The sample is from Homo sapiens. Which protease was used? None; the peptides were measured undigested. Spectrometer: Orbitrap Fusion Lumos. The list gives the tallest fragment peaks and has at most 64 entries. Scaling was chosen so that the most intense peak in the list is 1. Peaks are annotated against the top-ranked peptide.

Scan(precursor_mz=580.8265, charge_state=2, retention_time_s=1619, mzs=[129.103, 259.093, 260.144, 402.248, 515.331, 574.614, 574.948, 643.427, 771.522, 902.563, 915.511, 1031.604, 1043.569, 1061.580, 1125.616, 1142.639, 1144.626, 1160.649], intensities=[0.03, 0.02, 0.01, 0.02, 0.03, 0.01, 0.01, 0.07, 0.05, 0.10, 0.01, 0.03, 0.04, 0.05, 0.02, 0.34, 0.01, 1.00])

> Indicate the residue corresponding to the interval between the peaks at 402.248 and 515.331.
Taking the difference yields 113.083, in agreement with leucine or isoleucine (L/I), residue mass 113.084.

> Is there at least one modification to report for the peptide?
None.

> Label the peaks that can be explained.
402.248 -> y3 +RQV; 515.331 -> y4 +I; 643.427 -> y5 +K; 771.522 -> y6 +K; 902.563 -> y7 +M; 1031.604 -> y8 +E; 259.093 -> b2 +EE; 915.511 -> b7; 1043.569 -> b8 +Q; 1160.649 -> parent

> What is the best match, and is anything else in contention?
EEMKKIRQV, probability 0.99

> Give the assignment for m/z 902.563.
m/z 902.563 is identified as y7, representing the last 7 residues (MKKIRQV), charge 1+.

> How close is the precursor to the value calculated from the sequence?
Computed m/z 580.8264, giving +0.1 ppm error.